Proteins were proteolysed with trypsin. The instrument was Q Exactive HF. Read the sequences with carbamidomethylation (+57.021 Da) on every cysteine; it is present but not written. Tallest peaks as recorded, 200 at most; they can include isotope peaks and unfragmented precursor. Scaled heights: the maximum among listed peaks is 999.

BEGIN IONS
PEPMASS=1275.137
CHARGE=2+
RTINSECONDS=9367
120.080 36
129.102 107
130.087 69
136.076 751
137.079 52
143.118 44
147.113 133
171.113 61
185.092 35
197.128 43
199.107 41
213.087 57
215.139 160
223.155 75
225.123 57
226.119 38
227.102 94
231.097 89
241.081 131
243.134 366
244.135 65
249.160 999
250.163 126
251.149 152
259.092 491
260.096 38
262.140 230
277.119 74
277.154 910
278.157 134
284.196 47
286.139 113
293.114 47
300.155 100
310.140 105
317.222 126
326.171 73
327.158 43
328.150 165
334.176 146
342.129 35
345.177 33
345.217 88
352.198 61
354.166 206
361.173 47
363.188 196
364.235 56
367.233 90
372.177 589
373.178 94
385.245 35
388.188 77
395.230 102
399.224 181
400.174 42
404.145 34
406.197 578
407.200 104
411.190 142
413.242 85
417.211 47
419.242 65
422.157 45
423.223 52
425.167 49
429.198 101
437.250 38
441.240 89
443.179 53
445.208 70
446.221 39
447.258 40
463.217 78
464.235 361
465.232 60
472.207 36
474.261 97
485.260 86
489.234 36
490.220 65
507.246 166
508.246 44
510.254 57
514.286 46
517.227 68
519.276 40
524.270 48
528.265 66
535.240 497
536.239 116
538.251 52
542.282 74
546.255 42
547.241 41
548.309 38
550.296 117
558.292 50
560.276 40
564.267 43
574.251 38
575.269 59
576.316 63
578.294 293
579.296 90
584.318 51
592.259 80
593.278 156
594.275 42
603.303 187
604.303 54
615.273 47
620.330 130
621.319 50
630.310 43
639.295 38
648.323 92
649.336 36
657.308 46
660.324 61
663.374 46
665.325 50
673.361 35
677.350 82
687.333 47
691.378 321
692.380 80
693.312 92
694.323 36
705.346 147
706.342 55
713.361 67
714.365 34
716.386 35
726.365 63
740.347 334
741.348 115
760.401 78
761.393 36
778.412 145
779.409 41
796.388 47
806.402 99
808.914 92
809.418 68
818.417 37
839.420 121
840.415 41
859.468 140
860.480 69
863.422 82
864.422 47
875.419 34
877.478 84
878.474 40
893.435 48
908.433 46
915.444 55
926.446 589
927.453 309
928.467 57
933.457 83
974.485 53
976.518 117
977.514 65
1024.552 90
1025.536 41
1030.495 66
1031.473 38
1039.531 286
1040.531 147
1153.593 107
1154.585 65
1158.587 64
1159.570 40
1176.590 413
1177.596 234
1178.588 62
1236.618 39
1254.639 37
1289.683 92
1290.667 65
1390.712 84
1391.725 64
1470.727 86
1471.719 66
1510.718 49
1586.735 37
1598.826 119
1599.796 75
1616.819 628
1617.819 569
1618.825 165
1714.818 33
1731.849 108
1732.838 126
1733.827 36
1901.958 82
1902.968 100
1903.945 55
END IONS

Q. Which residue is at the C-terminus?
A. K, lysine.

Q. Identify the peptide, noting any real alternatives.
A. YLEELGLDPETIHISVFETTDK [0.99]

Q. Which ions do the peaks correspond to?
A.
mz,ion
249.16,a2
277.15,b2
136.08,immonium Y
1616.82,y14
372.18,internal-LEE
926.45,y8
406.20,b3
1617.82,y14 13C
535.24,b4
259.09,internal-EE
1176.59,y10
243.13,internal-LE
464.24,y4
740.35,y6
691.38,internal-PETIHI
927.45,y8 13C
578.29,internal-PETIH
1039.53,y9
1177.60,y10 13C
262.14,y2
354.17,internal-LEE-H2O
363.19,y3
399.22,internal-LGLD
507.25,a4
328.15,internal-PET
1618.83,y14 13C2
215.14,internal-TI
593.28,y5
251.15,internal-IH
705.35,b6
1040.53,y9 13C
334.18,internal-SVF
278.16,b2 13C
147.11,y1
241.08,internal-EE-H2O
620.33,a5
250.16,a2 13C
1732.84,y15 13C
839.42,y7
536.24,b4 13C
741.35,y6 13C
286.14,internal-GLD
1731.85,y15
129.10,y1-H2O
310.14,internal-PET-H2O
407.20,b3 13C
429.20,internal-EELG
1902.97,y17 13C
300.16,internal-ELG
227.10,internal-PE
373.18,internal-LEE 13C
648.32,b5
1289.68,y11
808.91,y14²⁺
579.30,internal-PETIH 13C
231.10,internal-ET
485.26,internal-LEEL
413.24,internal-ELGL
1390.71,y12
933.46,b8
1901.96,y17
677.35,a6
692.38,internal-PETIHI 13C
463.22,internal-SVFE
388.19,b3-H2O
1599.80,y14-NH3
223.16,internal-IH-CO
277.12,internal-FE
326.17,internal-LDP
130.09,y1-NH3
517.23,b4-H2O
809.42,y14²⁺ 13C
244.14,internal-LE 13C
1391.73,y12 13C
1158.59,y10-H2O
352.20,internal-TIH
171.11,internal-LG
575.27,y5-H2O
225.12,internal-LE-H2O
213.09,internal-DP
364.24,internal-IHI
706.34,b6 13C
915.44,b8-H2O
443.18,internal-DPET
137.08,immonium Y 13C
687.33,b6-H2O
284.20,internal-LGL
908.43,y8-H2O
508.25,a4 13C
143.12,internal-LG-CO
197.13,internal-TI-H2O
630.31,b5-H2O
840.42,y7 13C
199.11,internal-PE-CO
447.26,internal-ISVF
446.22,y4-H2O
260.10,internal-EE 13C
437.25,internal-HISV
1733.83,y15 13C2
120.08,immonium F
342.13,internal-DPE
185.09,internal-DP-CO
345.18,y3-H2O
1714.82,y15-NH3

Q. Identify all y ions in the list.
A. y1, y2, y3, y4, y5, y6, y7, y8, y9, y10, y11, y12, y14, y15 and y17.

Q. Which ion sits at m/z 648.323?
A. At m/z 648.323 the ion is b5, which denotes the first 5 residues (YLEEL), charge 1+.